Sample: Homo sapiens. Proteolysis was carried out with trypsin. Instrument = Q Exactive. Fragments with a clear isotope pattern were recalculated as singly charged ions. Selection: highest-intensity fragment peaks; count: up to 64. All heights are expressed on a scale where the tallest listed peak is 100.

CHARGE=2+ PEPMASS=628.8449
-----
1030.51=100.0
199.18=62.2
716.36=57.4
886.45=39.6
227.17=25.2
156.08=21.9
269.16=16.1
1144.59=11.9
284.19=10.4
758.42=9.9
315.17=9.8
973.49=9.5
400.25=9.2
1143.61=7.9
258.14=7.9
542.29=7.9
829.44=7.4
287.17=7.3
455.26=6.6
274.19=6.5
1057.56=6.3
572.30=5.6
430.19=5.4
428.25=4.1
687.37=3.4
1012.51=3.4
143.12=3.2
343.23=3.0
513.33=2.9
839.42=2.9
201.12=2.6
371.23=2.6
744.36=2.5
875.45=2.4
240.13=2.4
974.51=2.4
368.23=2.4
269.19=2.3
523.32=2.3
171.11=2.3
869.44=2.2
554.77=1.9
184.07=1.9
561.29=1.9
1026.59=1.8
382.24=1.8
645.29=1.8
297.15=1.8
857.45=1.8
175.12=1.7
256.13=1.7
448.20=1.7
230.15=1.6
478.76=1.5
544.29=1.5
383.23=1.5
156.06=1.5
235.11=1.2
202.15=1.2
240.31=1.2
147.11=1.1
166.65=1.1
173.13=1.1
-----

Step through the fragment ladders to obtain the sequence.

With a charge of 2+, the precursor at m/z 628.8449 amounts to 1255.675 Da as a neutral molecule.

y ions, from the C-terminus, starting at water plus a proton (19.018):
y1 156.08: +137.06 = H
y2 269.16: +113.08 = L/I
y3 368.23: +99.07 = V
y4 455.26: +87.03 = S
y5 542.29: +87.03 = S
y7 716.36: +174.07 = a mass that would fit S + S
y8 829.44: +113.08 = L/I
y9 886.45: +57.01 = G
y10 973.49: +87.04 = S
y11 1030.51: +57.02 = G
y12 1143.61: +113.10 = L/I
From the final y ion to the whole peptide (MH+): 113.07 = L/I

b fragments, read from the N-terminus, starting with one proton (1.007):
b2 227.17: +226.16 = a mass that would fit L/I + L/I
b3 284.19: +57.02 = G
b4 371.23: +87.04 = S
b5 428.25: +57.02 = G

So far the sequence reads LLGSGL[174.07]SSVLH, with masses in place of the unread parts. L stands for leucine or isoleucine, which have the same mass.

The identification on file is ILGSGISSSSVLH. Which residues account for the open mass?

174.07: SS, 174.064 by calculation
Its calculated mass is 1255.677 Da, and the precursor gives 1255.675.

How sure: near certain, 99%
Assignments: 143.12 = int LG-28 | 156.08 = y1 | 171.11 = int LG | 173.13 = int IS-28 | 199.18 = a2 | 201.12 = int IS | 227.17 = b2 | 240.13 = int LGS-18 | 258.14 = int LGS | 269.16 = y2 | 284.19 = b3 | 315.17 = y6^2+ | 343.23 = a4 | 368.23 = y3 | 371.23 = b4 | 400.25 = a5 | 428.25 = b5 | 455.26 = y4 | 523.32 = b6-18 | 542.29 = y5 | 572.30 = y12^2+ | 716.36 = y7 | 829.44 = y8 | 886.45 = y9 | 973.49 = y10 | 1012.51 = y11-18 | 1030.51 = y11 | 1143.61 = y12